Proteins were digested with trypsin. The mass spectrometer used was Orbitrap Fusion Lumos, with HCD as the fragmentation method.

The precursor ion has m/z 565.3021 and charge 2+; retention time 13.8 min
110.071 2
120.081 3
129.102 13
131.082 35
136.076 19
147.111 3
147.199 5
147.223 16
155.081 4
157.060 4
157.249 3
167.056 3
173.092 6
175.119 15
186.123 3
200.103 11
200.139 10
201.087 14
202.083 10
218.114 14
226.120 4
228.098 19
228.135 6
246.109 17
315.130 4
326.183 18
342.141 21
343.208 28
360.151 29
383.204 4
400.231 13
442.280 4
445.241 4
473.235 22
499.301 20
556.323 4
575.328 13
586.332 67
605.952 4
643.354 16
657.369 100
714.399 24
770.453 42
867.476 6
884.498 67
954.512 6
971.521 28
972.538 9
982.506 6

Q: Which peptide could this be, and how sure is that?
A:
1. [Carbamidomethyl]-TSNLASGVPAR	85%
2. none of these	15%

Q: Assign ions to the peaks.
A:
- a1, 131.082
- y1, 175.119
- internal NL-CO, 200.139
- internal SN, 202.083
- a2, 218.114
- b2-H2O, 228.098
- internal NL, 228.135
- b2, 246.109
- y3-NH3, 326.183
- b3-H2O, 342.141
- y3, 343.208
- b3, 360.151
- y4, 442.280
- a4, 445.241
- b4, 473.235
- y5, 499.301
- y6, 586.332
- y7, 657.369
- y8, 770.453
- y9-NH3, 867.476
- y9, 884.498
- y10-NH3, 954.512
- y10, 971.521

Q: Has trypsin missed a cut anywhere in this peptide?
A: None present.

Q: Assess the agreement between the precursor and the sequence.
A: With a calculated m/z of 565.3016, the error comes to +0.8 ppm.